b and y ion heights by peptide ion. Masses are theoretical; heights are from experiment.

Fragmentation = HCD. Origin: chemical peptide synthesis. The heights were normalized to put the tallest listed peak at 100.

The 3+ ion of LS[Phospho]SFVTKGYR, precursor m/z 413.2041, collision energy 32
175.119 11 "y1",
262.153 3 "y4 2+",
281.090 1 "b2",
312.677 9 "y5 2+",
338.182 3 "y2",
362.211 13 "y6 2+",
395.204 48 "y3",
435.745 12 "y7 2+",
479.261 4 "y8 2+",
523.299 37 "y4",
532.247 2 "b9 2+",
624.346 100 "y5",
723.415 55 "y6",
870.483 6 "y7"

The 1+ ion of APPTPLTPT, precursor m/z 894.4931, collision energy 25
169.097 6 "b2",
217.118 9 "y2",
266.150 2 "b3",
318.166 7 "y3",
367.198 14 "b4",
464.250 2 "b5",
528.303 68 "y5",
577.334 16 "b6",
678.382 100 "b7",
726.403 13 "y7",
775.435 2 "b8",
823.456 27 "y8"

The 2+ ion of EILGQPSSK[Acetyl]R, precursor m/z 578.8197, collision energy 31
175.119 3 "y1",
243.134 19 "b2",
308.674 6 "y5 2+",
345.224 1 "y2",
356.218 3 "b3",
413.239 1 "b4",
432.257 3 "y3",
457.756 2 "y8 2+",
519.289 4 "y4",
541.298 2 "b5",
616.341 100 "y5",
744.400 6 "y6",
801.421 37 "y7",
914.505 24 "y8"